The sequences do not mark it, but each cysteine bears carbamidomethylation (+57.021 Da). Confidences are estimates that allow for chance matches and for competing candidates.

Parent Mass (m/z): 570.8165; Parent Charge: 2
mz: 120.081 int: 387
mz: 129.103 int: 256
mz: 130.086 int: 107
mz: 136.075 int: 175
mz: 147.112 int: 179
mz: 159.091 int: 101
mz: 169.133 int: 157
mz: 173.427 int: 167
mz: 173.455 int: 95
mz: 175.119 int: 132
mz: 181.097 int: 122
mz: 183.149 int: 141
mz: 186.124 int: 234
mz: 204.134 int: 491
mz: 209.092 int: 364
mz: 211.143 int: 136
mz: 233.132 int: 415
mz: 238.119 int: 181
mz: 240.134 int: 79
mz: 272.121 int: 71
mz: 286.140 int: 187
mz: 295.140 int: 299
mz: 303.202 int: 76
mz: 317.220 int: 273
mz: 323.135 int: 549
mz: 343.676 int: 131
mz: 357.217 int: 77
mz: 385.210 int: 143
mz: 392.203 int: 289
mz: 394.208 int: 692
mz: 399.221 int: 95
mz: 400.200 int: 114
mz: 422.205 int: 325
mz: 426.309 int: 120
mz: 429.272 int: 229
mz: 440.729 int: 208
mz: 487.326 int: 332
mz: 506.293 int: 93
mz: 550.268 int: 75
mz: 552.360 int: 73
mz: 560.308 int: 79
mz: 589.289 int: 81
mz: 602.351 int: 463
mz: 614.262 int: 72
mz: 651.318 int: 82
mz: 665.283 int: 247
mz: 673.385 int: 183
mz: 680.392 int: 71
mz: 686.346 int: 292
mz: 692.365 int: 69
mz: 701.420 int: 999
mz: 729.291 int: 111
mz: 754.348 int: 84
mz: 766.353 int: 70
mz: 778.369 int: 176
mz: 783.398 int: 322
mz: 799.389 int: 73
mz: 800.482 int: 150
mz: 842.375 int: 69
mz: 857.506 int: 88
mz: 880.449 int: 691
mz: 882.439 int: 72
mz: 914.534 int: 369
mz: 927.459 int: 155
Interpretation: EPGGVVDGLIGK
How sure: near certain
Modified residues: none; Formula: C50H85N13O17; Monoisotopic mass: 1139.6186 Da; Error: -0.2 ppm; Backbone bonds with an ion: 10 of 11; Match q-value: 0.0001; Order not shown by the fragments: G8-L9
What each peak is:
* 701.420 = y7
* 323.135 = b4-H2O
* 204.134 = y2
* 602.351 = y6
* 914.534 = y10
* 209.092 = b2-H2O
* 487.326 = y5
* 422.205 = b5-H2O
* 317.220 = y3
* 129.103 = y1-H2O
* 186.124 = y2-H2O
* 286.140 = int. DGL
* 147.112 = y1
* 800.482 = y8
* 385.210 = int. VDGL
* 130.086 = y1-NH3
* 399.221 = int. DGLI
* 506.293 = y11^2
* 857.506 = y9

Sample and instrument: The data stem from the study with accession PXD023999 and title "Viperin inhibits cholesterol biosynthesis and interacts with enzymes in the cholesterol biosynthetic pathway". Species: Homo sapiens. The sample: strain: HEK293T; material: cells; genotype: 3x-FLAG-viperin overexpression; treatment: anti-FLAG pull-down; extract: anti-FLAG immunoprecipitation. Digestion: trypsin. Setup: Orbitrap Fusion, HCD.